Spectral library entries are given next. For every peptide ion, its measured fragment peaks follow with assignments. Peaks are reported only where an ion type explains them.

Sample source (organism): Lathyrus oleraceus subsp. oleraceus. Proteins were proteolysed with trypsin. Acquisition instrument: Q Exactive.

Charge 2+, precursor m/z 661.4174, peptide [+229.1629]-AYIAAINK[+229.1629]
m/z 136.076 intensidad 7 <imm(Y)> / m/z 230.170 intensidad 100 <tag ion> / m/z 273.212 intensidad 17 <a1> / m/z 301.207 intensidad 29 <b1> / m/z 348.191 intensidad 2 <int(YIA)> /
m/z 376.276 intensidad 20 <y1> / m/z 419.230 intensidad 2 <int(YIAA)> / m/z 436.276 intensidad 9 <a2> / m/z 464.271 intensidad 38 <b2> / m/z 473.292 intensidad 4 <y2-NH3> /
m/z 490.319 intensidad 17 <y2> / m/z 549.360 intensidad 6 <a3> / m/z 577.354 intensidad 29 <b3> / m/z 586.372 intensidad 2 <y3-NH3> / m/z 603.402 intensidad 11 <y3> /
m/z 648.392 intensidad 31 <b4> / m/z 674.440 intensidad 12 <y4> / m/z 691.435 intensidad 3 <a5> / m/z 719.429 intensidad 23 <b5> / m/z 745.475 intensidad 14 <y5> /
m/z 832.511 intensidad 5 <b6> / m/z 858.559 intensidad 5 <y6> / m/z 946.551 intensidad 4 <b7> / m/z 1321.823 intensidad 31 <parent>
Match confidence: almost certain